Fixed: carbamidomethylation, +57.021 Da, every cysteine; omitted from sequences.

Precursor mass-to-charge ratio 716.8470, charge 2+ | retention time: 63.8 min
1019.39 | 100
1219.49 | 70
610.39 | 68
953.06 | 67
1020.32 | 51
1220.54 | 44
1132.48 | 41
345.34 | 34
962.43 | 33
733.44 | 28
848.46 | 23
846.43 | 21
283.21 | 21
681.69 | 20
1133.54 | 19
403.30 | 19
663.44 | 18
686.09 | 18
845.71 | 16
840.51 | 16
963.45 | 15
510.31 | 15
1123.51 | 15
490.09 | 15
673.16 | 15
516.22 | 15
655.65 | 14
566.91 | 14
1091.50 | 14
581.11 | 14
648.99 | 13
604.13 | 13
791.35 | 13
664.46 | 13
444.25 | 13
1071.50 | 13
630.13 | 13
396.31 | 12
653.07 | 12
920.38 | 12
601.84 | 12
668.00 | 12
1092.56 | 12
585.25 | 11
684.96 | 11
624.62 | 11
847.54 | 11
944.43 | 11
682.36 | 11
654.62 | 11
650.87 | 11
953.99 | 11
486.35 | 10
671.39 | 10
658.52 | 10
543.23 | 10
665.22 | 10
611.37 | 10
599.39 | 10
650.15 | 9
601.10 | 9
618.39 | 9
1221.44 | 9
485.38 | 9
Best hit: NVSLGNDCEVGLR
Estimated confidence: 0.99
Modifications: only the fixed ones
Chemical formula: C57H97N19O22S
Precursor mass error: +1.3 ppm
Matched intensity: 52%
Cleavages seen: 8 of 12
Protein: Protein strawberry notch (sno, A8JUV0)
Location: 1569-1581
Protein's organism: Drosophila melanogaster
Precursor neutral mass: 1431.679 Da
What each peak is: 283.21 b3-18, 345.34 y3, 396.31 b4-18, 444.25 y4, 510.31 y9^2, 566.91 y10^2, 585.25 b6, 610.39 y11^2, 682.36 b7-18, 733.44 y6, 848.46 y7, 944.43 y8-18, 962.43 y8, 963.45 y8 13C, 1019.39 y9, 1020.32 y9 13C, 1071.50 b10-17, 1132.48 y10, 1133.54 y10 13C, 1219.49 y11, 1220.54 y11 13C

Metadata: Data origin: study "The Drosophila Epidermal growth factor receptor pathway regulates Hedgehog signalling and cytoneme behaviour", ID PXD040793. The biological source of the sample is Drosophila melanogaster. Sample details: material: whole larvae; genotype: act-Gal4, Gal80ts > UAS-Ihog-RFP; treatment: RFP-Trap pull-down of Ihog-RFP; time: 18 h transgene expression; extract: RFP-Trap immunoprecipitate. The digesting enzyme was trypsin. Instrument: LTQ Orbitrap Velos; fragmentation: CID. Low-resolution MS/MS; allow 0.5 m/z on fragment masses.